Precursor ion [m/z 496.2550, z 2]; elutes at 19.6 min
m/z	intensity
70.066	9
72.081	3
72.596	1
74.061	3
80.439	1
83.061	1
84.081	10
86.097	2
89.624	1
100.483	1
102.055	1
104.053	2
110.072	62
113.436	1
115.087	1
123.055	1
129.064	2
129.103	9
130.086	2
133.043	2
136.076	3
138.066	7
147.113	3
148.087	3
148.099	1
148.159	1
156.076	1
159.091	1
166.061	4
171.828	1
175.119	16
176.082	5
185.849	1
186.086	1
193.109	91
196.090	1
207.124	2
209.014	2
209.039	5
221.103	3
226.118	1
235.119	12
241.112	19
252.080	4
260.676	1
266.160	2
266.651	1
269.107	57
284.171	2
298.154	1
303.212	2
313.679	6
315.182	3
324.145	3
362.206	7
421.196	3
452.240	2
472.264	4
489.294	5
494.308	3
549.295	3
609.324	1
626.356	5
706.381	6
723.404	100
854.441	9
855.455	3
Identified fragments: 70.066: immonium P, 84.081: immonium K-NH3, 104.053: immonium M, 110.072: immonium H, 159.091: immonium W, 175.119: y1, 207.124: internal-PH-CO, 235.119: internal-PH, 241.112: a2, 269.107: b2, 303.212: y2, 313.679: y4^2, 315.182: internal-WK, 324.145: internal-HW, 362.206: y5^2, 421.196: internal-PHW, 452.240: internal-HWK, 472.264: y3-NH3, 489.294: y3, 549.295: internal-PHWK, 609.324: y4-NH3, 626.356: y4, 706.381: y5-NH3, 723.404: y5, 854.441: y6
Best hit: HMPHWKR
Confidence: 99%
Modifications: none; Formula: C45H66N16O8S; Theoretical neutral mass: 990.4970 Da; Explained intensity: 65%; Bonds covered: 6 of 6; Residues whose order the peaks leave open: none

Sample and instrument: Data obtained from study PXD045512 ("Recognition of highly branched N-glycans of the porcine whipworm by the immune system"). The sample is from Trichuris suis. Enzyme used for proteolysis: trypsin. The mass spectrometer was Q Exactive.